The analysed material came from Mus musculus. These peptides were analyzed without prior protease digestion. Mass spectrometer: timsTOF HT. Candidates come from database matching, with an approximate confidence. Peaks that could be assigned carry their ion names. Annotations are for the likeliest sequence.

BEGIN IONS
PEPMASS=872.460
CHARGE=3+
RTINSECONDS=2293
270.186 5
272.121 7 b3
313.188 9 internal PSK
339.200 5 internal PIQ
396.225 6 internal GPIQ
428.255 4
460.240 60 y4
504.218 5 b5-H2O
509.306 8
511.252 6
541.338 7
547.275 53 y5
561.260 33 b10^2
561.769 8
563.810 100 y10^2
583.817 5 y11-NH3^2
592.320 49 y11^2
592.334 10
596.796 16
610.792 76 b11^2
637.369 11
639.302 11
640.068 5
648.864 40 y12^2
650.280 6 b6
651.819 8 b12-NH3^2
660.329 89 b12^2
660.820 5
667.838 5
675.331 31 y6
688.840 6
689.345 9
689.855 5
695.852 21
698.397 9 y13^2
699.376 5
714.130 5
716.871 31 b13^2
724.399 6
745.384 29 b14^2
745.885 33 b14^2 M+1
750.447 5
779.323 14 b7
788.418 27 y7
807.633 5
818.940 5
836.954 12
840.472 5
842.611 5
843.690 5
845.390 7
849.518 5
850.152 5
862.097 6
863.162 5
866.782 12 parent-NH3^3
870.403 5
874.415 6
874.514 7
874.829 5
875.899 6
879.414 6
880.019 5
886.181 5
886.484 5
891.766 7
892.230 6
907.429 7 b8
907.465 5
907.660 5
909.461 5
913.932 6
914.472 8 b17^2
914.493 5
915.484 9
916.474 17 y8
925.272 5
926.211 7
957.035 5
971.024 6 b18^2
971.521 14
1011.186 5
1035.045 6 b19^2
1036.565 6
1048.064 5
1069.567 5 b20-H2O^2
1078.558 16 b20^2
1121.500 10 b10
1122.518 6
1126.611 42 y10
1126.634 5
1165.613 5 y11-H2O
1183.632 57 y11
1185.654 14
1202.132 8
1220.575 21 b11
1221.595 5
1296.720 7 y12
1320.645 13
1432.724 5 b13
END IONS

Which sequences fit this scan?
1. DVGSYQEKVDVVLGPIQLQSPSKE, 0.99

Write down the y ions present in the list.
y4, y5, y6, y7, y8, y10, y11, y12 and y13.

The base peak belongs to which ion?
m/z 563.810 represents y10^2, namely the last 10 residues (PIQLQSPSKE), charge 2+.